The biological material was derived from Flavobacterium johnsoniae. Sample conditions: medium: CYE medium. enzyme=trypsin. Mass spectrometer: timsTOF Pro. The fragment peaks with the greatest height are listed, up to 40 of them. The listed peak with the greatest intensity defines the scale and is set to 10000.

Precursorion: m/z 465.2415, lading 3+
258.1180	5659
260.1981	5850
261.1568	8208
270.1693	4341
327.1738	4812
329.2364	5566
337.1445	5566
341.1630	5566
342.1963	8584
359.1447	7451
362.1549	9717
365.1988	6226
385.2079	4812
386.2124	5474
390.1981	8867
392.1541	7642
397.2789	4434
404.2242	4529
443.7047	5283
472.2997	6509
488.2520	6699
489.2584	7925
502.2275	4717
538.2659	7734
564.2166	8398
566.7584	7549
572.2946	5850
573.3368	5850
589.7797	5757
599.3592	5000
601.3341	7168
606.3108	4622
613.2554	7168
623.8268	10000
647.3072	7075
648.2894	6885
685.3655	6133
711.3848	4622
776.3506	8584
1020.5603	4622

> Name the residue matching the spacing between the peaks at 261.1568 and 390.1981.
A difference of 129.0413 is observed; it matches glutamate (E), residue mass 129.0426.

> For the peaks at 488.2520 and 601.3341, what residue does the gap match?
Difference 113.0821, in line with leucine or isoleucine (L/I) (residue mass 113.0841).

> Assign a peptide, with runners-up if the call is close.
MKDLLQQFENK (confidence 0.99)

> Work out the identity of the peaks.
y2 (261.1568), b6^2 (365.1988), y3 (390.1981), b4 (488.2520), a5 (573.3368), b5 (601.3341), y5-18 (647.3072), y5-17 (648.2894), b6-18 (711.3848), y6-17 (776.3506)

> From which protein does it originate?
Amino acid dehydrogenase (BKM63_03625, A0A1J7BXF1), residues 1 to 11 (shared; other genes: 1).

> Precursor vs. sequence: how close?
The calculated m/z comes out at 465.2430, for an error of -3.2 ppm.

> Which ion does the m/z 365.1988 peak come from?
The ion at m/z 365.1988 is b6^2, corresponding to the first 6 residues (MKDLLQ), charge 2+.

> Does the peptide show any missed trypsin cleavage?
1, located after K2.